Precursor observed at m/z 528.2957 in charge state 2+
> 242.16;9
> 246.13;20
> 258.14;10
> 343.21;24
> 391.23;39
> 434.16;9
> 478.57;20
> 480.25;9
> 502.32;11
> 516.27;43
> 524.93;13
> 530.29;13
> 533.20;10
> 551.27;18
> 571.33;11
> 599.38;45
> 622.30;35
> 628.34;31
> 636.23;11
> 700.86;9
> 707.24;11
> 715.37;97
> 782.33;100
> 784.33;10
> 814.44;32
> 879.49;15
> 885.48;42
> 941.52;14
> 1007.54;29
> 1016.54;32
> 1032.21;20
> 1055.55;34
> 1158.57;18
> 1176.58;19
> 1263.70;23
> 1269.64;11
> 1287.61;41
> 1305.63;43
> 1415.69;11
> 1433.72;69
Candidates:
#1 AVAVSGLDPAR (99%)
Mass error: -0.2 ppm
Matched intensity: 23%
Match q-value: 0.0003
Protein match: Tenascin-X (TNXB, P22105)
Location: 3314-3324
Species: Homo sapiens
Fragment matches: {"AVS internal": 258.14, "y3": 343.21, "y5": 571.33, "y6": 628.34, "y7": 715.37, "y8": 814.44, "y9": 885.48}
Likely co-fragmented peptide: C[Carbamidomethyl]LC[Carbamidomethyl]AC[Carbamidomethyl]PFK/2 at m/z 528.23, with y3 391.23, y4 551.27, y5 622.30, y6 782.33

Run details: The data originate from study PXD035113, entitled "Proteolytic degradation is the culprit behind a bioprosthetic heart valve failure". The sample analysed here came from Homo sapiens. Peptides were generated by digestion with trypsin. Acquired on maXis.